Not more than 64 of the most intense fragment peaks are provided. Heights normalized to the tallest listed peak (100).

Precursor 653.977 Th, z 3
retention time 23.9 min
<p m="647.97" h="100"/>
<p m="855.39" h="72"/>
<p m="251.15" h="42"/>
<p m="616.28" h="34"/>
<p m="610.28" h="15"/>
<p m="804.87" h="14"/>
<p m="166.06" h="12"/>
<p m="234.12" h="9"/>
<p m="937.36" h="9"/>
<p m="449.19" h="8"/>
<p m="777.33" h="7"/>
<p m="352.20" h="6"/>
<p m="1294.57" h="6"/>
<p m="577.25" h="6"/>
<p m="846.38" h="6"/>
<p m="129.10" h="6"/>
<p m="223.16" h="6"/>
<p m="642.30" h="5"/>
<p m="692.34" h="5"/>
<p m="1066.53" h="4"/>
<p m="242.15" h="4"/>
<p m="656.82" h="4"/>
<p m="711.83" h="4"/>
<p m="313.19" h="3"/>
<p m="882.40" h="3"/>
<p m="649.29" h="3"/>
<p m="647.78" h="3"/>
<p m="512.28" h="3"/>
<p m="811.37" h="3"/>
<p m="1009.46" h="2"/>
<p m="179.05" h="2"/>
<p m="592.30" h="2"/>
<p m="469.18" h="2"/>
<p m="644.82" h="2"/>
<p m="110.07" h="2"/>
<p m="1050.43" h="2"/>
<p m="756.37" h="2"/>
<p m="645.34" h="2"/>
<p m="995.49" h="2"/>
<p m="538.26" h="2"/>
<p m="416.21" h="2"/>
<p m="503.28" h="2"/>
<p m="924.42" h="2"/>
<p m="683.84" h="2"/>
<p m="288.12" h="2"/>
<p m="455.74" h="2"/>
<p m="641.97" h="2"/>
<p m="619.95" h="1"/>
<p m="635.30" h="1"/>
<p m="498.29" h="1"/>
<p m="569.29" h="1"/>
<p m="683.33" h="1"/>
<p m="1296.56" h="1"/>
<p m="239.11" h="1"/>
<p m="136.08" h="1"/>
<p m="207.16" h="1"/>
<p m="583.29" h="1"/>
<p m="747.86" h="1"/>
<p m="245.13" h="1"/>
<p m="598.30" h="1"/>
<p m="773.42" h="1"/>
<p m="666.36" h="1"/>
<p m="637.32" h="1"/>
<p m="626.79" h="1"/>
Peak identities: y4 449.19, y5 +Q 577.25, y7 +EA 777.33, y8 +C[Carbamidomethyl] 937.36, y8^2 469.18, y9 +L 1050.43, y11 +PF 1294.57, y12^2 +K 711.83, y14^2 +GE 804.87, y15^2 +T 855.39, y16^3 +H 616.28, b2 +IH 251.15, b3 +T 352.20, b5 +GE 538.26, b6 +K 666.36, b8^2 +PF 455.74, b9^2 +L 512.28, b10^2 +C[Carbamidomethyl] 592.30, b11^2 +E 656.82, b12^2 +A 692.34, b13^2 +Q 756.37, y15-H2O^2 846.38, b9-H2O^2 503.28, b10-H2O^2 583.29, b12-H2O^2 683.33, a2 223.16, precursor-H2O^3 647.97, int. HT 239.11, int. PF 245.13, int. TGE 288.12, int. TGEK 416.21, immonium H 110.07, b12-H2O^2 iso1 683.84
Likeliest peptide: IHTGEKPFLC[Carbamidomethyl]EAQGC[Carbamidomethyl]GR
P(correct): 0.99
PTMs: carbamidomethylation on C10 and carbamidomethylation on C15
Molecular formula: C82H130N26O26S2
Intensity explained: 78%
Backbone bonds with an ion: 11 of 16
Measured neutral mass: 1958.909 Da
Order not fixed by the main ion series: G4-E5, P7-F8, G14-R17

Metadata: Experimental condition: run type: standard. Fragmentation: HCD. These are synthetic peptides, not a digest.